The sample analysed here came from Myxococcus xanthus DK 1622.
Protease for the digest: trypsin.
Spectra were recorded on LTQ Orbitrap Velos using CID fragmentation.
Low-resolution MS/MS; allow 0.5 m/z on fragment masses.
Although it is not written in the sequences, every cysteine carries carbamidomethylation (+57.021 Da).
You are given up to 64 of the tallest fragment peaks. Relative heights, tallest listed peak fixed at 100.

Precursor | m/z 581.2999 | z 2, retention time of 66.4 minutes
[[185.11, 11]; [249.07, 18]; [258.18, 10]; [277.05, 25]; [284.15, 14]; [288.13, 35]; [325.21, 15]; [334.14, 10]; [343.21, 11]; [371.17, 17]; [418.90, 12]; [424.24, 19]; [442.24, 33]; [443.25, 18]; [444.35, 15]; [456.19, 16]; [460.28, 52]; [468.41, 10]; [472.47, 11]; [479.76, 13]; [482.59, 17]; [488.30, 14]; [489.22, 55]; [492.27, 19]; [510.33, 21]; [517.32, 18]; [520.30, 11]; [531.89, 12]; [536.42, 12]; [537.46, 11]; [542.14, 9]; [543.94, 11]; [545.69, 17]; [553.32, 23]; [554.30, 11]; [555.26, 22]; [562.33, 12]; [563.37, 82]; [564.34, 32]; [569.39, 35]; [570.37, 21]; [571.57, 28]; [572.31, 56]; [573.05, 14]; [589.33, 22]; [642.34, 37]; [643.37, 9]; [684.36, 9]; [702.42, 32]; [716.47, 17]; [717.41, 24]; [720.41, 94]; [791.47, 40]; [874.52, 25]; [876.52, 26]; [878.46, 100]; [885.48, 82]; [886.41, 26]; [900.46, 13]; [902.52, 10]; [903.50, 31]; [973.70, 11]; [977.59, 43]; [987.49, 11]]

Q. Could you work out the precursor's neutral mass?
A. Take the m/z, subtract 1.00728, multiply what remains by 2, and you get 1160.585 Da.

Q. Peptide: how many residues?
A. 11 amino acid residues.

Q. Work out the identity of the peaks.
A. 288.13 y2 +LR, 460.28 y4 +GD, 589.33 y5 +E, 720.41 y6 +M, 791.47 y7 +A, 878.46 y8 +S, 977.59 y9 +V, 489.22 y9^2+, 185.11 b2 +AL, 284.15 b3 +V, 371.17 b4 +S, 442.24 b5 +A, 702.42 b7 +ME, 874.52 b9 +GD, 987.49 b10 +L, 424.24 b5-H2O, 555.26 b6-H2O, 684.36 b7-H2O, 343.21 a4, 572.31 precursor-H2O^2+

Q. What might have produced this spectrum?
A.
1) ALVSAMEGDLR (confident, 99%)

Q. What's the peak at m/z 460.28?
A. What appears at m/z 460.28 is y4, namely the last 4 residues (GDLR), charge 1+.

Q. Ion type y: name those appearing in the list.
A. y2, y4, y5, y6, y7, y8 and y9.